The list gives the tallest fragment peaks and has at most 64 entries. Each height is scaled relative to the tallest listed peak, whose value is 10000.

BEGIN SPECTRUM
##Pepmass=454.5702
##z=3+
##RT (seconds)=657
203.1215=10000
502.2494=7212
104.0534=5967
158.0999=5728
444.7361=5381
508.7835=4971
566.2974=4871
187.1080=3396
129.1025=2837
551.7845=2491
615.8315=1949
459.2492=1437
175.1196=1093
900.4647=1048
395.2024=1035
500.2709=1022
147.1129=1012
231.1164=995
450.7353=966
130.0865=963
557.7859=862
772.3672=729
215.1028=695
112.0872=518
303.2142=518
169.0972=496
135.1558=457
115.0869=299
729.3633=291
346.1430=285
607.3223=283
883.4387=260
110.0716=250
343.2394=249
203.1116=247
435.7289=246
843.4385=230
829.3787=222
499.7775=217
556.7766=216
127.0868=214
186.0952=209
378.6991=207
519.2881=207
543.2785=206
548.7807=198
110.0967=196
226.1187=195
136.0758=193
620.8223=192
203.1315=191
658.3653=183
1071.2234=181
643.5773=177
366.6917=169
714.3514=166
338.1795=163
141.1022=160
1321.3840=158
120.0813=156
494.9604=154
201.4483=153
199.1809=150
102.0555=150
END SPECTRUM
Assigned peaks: 147.11 y1; 303.21 y2; 519.29 y4; 459.25 y8++; 508.78 y9++; 566.30 y10++; 615.83 y11++; 231.12 b2; 346.14 b3; 129.10 y1-H2O; 130.09 y1-NH3; 658.37 y5-NH3; 843.44 y7-NH3; 900.46 y8-NH3; 450.74 y8-NH3++; 499.78 y9-H2O++; 500.27 y9-NH3++; 557.79 y10-NH3++; 607.32 y11-NH3++; 203.12 a2; 187.11 int VD-CO; 215.10 int VD; 102.06 immonium E; 104.05 immonium M; 112.09 immonium R-NH3
Matches:
#1 MVDVGGQRSERK (confident)
Mods: none
Elemental formula: C54H96N20O19S
Bonds covered: 7 of 11
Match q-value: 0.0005
Observed mass: 1360.689 Da
Stretches of unproven order: G5-R8, S9-E10

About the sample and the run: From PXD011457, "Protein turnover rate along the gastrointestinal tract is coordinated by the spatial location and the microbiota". The sample material stems from Mus musculus. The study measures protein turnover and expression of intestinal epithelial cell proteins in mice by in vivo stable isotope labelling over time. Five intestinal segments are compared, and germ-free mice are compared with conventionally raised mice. The sample: fraction: SAX fraction pH 11. Cleaved with trypsin. Spectra were acquired by HCD fragmentation.